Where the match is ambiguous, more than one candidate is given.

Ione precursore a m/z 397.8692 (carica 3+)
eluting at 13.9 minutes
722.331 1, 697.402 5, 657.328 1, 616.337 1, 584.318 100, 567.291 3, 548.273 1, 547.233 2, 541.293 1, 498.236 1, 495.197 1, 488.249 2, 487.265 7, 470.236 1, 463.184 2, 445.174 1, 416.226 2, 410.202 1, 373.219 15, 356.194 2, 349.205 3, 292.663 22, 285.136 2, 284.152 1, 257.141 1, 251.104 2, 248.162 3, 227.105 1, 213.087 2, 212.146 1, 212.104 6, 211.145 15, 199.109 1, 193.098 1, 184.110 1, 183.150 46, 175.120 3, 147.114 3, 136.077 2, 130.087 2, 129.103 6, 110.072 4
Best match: PDYSIKDPEK
P(correct): 70%
Fragment matches:
129.103  y1-H2O
130.087  y1-NH3
136.077  immonium Y
147.114  y1
213.087  b2
410.202  b7²⁺
445.174  b4-H2O
463.184  b4
470.236  y4-H2O
616.337  y5

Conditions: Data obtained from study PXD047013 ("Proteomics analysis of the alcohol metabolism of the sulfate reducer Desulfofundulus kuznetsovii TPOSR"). In terms of species, the sample is from Desulfofundulus sp. TPOSR. Proteolysis: trypsin. Instrument and fragmentation method: Orbitrap Exploris 480, HCD.